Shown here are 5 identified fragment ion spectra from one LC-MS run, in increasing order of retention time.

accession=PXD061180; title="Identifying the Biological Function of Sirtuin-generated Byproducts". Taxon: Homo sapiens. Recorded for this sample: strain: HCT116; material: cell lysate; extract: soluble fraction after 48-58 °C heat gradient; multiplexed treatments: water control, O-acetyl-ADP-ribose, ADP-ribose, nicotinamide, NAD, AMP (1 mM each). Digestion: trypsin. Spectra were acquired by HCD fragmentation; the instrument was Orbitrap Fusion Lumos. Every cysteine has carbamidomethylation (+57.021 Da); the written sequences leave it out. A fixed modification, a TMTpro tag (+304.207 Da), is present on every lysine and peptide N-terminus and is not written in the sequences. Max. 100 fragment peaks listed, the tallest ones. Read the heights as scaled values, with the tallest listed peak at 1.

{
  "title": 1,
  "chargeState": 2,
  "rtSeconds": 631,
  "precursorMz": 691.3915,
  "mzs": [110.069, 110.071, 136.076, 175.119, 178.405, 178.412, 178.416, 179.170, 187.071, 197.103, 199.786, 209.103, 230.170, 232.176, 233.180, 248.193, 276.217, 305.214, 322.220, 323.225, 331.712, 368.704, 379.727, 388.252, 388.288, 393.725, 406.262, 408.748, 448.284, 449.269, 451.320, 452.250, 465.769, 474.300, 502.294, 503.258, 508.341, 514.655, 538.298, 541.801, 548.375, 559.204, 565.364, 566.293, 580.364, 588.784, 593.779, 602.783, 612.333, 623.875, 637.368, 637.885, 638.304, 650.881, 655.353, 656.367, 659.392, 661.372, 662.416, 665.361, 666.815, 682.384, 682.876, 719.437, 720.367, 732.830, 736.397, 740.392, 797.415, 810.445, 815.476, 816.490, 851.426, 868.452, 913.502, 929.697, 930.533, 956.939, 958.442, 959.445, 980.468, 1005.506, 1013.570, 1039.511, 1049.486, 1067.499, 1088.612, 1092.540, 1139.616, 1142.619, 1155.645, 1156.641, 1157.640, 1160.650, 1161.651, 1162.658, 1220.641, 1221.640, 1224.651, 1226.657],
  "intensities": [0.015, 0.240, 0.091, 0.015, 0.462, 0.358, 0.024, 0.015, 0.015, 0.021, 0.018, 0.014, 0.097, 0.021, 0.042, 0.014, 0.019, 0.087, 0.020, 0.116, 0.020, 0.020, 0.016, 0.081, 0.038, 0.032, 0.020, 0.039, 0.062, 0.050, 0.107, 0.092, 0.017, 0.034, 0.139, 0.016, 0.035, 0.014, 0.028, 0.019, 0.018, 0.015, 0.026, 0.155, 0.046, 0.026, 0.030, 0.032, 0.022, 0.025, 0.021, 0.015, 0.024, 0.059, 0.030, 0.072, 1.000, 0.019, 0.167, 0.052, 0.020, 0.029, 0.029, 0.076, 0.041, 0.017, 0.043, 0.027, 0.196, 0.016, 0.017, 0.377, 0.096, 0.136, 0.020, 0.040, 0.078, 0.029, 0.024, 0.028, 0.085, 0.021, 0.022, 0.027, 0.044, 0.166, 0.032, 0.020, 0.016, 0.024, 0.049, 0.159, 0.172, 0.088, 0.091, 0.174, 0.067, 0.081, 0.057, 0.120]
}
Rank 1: M[Oxidation]NPGPGGK
Assignment confidence: almost certain, 99%
Monoisotopic mass: 1380.7681 Da | Stretches of unproven order: none
Ion assignments: 451.320 -> y1, 508.341 -> y2, 565.364 -> y3, 662.416 -> y4, 331.712 -> y4 2+, 719.437 -> y5, 816.490 -> y6, 408.748 -> y6 2+, 930.533 -> y7, 465.769 -> y7 2+, 452.250 -> b1, 566.293 -> b2, 720.367 -> b4, 913.502 -> y7-NH3, 502.294 -> b2-CH4SO, 656.367 -> b4-CH4SO, 810.445 -> b6-CH4SO, 538.298 -> a2, 659.392 -> prec-CH4SO 2+, 682.384 -> prec-H2O 2+, 682.876 -> prec-NH3 2+, 305.214 -> whole tag

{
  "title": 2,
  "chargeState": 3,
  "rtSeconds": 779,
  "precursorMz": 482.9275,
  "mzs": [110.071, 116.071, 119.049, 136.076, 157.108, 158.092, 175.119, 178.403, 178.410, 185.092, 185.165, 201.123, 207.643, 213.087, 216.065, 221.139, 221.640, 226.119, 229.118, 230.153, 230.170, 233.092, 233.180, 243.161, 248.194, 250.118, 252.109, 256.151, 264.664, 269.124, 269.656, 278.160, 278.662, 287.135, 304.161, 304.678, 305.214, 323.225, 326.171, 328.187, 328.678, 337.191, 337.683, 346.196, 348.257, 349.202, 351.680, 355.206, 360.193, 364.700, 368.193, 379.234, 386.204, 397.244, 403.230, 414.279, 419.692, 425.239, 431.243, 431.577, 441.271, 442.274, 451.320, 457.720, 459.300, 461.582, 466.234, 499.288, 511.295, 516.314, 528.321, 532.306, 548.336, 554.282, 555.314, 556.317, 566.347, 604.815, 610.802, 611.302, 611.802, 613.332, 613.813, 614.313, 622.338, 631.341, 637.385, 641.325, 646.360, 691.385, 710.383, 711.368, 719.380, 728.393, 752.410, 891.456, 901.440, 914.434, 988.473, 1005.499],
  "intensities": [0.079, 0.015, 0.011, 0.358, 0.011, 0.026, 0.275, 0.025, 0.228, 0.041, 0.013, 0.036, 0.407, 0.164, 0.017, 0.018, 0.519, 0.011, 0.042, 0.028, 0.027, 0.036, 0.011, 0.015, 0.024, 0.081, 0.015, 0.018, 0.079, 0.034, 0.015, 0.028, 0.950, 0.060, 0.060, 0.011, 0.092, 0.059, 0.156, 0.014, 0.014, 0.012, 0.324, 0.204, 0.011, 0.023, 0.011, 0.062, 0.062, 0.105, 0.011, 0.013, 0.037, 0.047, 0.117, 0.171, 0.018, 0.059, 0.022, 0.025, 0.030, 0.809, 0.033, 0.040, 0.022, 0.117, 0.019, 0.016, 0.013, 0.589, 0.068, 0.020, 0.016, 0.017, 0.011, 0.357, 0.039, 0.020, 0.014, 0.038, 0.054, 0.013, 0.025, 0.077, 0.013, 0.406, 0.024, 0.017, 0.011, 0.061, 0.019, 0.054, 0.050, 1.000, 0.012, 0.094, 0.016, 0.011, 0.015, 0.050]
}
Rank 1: HNYPDLVER
Assignment confidence: almost certain, 99%
Monoisotopic mass: 1445.7588 Da | Stretches of unproven order: none
Ion assignments: 175.119 -> y1, 304.161 -> y2, 403.230 -> y3, 516.314 -> y4, 631.341 -> y5, 728.393 -> y6, 364.700 -> y6 2+, 891.456 -> y7, 1005.499 -> y8, 442.274 -> b1, 221.640 -> b1 2+, 556.317 -> b2, 278.662 -> b2 2+, 719.380 -> b3, 360.193 -> b3 2+, 466.234 -> b5 2+, 157.108 -> y1-H2O, 158.092 -> y1-NH3, 287.135 -> y2-NH3, 386.204 -> y3-NH3, 499.288 -> y4-NH3, 613.332 -> y5-H2O, 614.313 -> y5-NH3, 710.383 -> y6-H2O, 711.368 -> y6-NH3, 988.473 -> y8-NH3, 269.656 -> b2-H2O 2+, 351.680 -> b3-NH3 2+, 914.434 -> b5-NH3, 457.720 -> b5-NH3 2+, 414.279 -> a1, 528.321 -> a2, 691.385 -> a3, 185.092 -> internal PD-CO, 201.123 -> internal DL-CO, 213.087 -> internal PD, 229.118 -> internal DL, 326.171 -> internal PDL, 328.187 -> internal DLV, 425.239 -> internal PDLV, 554.282 -> internal PDLVE, 110.071 -> imm H, 136.076 -> imm Y, 305.214 -> whole tag

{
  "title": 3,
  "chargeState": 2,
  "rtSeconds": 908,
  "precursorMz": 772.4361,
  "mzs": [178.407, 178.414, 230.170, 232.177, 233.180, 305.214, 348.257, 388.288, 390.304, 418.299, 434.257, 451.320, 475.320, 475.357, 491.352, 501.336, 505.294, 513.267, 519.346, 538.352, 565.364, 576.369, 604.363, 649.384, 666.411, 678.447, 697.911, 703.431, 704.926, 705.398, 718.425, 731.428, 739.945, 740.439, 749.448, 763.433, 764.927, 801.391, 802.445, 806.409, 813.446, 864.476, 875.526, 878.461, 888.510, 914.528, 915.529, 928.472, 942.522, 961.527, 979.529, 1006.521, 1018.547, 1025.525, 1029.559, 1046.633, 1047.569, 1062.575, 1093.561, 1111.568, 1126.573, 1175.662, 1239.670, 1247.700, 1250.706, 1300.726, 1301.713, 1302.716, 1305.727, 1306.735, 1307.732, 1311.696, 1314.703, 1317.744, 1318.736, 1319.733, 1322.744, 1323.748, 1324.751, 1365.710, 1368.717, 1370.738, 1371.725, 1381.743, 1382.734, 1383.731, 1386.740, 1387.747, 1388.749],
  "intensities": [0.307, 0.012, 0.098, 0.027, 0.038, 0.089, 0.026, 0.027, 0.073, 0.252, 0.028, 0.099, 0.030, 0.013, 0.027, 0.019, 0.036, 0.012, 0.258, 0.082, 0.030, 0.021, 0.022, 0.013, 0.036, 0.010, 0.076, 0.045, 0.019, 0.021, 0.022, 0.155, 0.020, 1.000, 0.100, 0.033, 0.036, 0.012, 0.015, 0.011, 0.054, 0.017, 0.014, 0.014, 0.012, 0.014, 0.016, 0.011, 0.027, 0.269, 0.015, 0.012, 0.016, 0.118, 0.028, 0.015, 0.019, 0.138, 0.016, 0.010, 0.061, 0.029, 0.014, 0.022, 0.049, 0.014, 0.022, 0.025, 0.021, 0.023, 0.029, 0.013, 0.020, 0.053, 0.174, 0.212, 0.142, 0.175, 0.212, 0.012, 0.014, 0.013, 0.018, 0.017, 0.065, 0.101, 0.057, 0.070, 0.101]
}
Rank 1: LTPDM[Oxidation]QSK
Assignment confidence: almost certain, 99%
Monoisotopic mass: 1542.8573 Da | Stretches of unproven order: none
Ion assignments: 451.320 -> y1, 538.352 -> y2, 666.411 -> y3, 813.446 -> y4, 928.472 -> y5, 1025.525 -> y6, 513.267 -> y6 2+, 1126.573 -> y7, 418.299 -> b1, 519.346 -> b2, 731.428 -> b4, 878.461 -> b5, 1006.521 -> b6, 1093.561 -> b7, 649.384 -> y3-NH3, 749.448 -> y4-CH4SO, 864.476 -> y5-CH4SO, 961.527 -> y6-CH4SO, 1062.575 -> y7-CH4SO, 501.336 -> b2-H2O, 942.522 -> b6-CH4SO, 1029.559 -> b7-CH4SO, 390.304 -> a1, 491.352 -> a2, 703.431 -> a4, 740.439 -> prec-CH4SO 2+, 763.433 -> prec-H2O 2+, 305.214 -> whole tag

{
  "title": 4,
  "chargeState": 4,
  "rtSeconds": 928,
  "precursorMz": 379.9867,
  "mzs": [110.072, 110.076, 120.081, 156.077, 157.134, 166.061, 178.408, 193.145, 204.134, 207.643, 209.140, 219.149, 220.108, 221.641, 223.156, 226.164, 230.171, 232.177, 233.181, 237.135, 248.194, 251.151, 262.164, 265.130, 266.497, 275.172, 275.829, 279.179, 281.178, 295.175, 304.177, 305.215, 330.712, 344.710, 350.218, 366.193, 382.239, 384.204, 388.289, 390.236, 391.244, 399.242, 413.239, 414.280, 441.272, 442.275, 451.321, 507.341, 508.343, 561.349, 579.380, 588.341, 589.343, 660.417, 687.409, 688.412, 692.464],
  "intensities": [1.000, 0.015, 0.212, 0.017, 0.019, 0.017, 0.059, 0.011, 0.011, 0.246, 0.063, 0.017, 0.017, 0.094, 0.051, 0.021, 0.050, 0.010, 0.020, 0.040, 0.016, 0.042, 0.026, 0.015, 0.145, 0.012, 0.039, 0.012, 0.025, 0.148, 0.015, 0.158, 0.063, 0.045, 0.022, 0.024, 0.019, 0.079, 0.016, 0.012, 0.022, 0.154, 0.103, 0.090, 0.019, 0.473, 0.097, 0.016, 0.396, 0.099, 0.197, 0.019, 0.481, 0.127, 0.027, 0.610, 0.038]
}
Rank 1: HFVHLAGK
Assignment confidence: almost certain, 99%
Monoisotopic mass: 1515.9171 Da | Stretches of unproven order: none
Ion assignments: 451.321 -> y1, 226.164 -> y1 2+, 508.343 -> y2, 579.380 -> y3, 692.464 -> y4, 442.275 -> b1, 221.641 -> b1 2+, 589.343 -> b2, 295.175 -> b2 2+, 688.412 -> b3, 344.710 -> b3 2+, 413.239 -> b4 2+, 275.829 -> b4 3+, 414.280 -> a1, 561.349 -> a2, 660.417 -> a3, 209.140 -> internal VH-CO, 223.156 -> internal HL-CO, 237.135 -> internal VH, 251.151 -> internal HL, 350.218 -> internal VHL, 384.204 -> internal FVH, 110.072 -> imm H, 120.081 -> imm F, 305.215 -> whole tag

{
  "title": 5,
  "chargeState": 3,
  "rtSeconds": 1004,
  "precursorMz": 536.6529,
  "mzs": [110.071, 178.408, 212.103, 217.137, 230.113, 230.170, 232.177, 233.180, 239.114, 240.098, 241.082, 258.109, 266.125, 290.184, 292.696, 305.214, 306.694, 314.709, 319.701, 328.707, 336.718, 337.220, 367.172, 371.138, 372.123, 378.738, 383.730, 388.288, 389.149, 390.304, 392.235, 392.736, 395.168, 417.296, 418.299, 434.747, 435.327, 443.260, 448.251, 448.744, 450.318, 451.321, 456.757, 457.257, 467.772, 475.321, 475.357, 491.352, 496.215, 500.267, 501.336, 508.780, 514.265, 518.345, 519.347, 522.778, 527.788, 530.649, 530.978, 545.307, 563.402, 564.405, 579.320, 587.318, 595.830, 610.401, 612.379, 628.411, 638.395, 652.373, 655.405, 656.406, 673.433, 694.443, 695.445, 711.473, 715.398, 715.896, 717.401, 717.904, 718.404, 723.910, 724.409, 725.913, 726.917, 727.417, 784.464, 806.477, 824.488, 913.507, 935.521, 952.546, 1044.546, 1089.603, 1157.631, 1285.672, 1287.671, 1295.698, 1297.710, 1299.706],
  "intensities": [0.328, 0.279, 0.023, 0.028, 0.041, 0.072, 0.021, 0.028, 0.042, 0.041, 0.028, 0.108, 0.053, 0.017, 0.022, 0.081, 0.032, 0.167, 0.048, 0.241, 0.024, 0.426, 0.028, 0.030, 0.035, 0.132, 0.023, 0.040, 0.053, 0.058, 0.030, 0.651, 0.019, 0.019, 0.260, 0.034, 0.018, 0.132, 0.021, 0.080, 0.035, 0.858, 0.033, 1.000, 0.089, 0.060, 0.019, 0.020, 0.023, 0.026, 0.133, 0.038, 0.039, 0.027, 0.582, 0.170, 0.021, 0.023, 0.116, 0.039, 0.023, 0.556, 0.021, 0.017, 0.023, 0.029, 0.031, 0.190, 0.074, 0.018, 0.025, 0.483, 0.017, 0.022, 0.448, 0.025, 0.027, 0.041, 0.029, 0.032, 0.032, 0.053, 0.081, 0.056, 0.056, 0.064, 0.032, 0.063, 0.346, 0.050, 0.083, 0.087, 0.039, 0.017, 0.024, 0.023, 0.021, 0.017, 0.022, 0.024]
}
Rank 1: ITHQEMIK
Assignment confidence: almost certain, 99%
Monoisotopic mass: 1606.9362 Da | Stretches of unproven order: none
Ion assignments: 451.321 -> y1, 564.405 -> y2, 695.445 -> y3, 824.488 -> y4, 952.546 -> y5, 1089.603 -> y6, 545.307 -> y6 2+, 595.830 -> y7 2+, 418.299 -> b1, 519.347 -> b2, 656.406 -> b3, 328.707 -> b3 2+, 784.464 -> b4, 392.736 -> b4 2+, 913.507 -> b5, 457.257 -> b5 2+, 1044.546 -> b6, 522.778 -> b6 2+, 1157.631 -> b7, 579.320 -> b7 2+, 806.477 -> y4-H2O, 935.521 -> y5-NH3, 467.772 -> y5-H2O 2+, 587.318 -> y7-NH3 2+, 501.336 -> b2-H2O, 638.395 -> b3-H2O, 319.701 -> b3-H2O 2+, 383.730 -> b4-H2O 2+, 448.251 -> b5-H2O 2+, 448.744 -> b5-NH3 2+, 514.265 -> b6-NH3 2+, 390.304 -> a1, 491.352 -> a2, 628.411 -> a3, 530.649 -> prec-H2O 3+, 530.978 -> prec-NH3 3+, 230.113 -> internal QE-CO, 239.114 -> internal TH, 240.098 -> internal QE-H2O, 258.109 -> internal QE, 266.125 -> internal HQ, 367.172 -> internal THQ, 371.138 -> internal QEM-H2O, 389.149 -> internal QEM, 395.168 -> internal HQE, 496.215 -> internal THQE, 110.071 -> imm H, 305.214 -> whole tag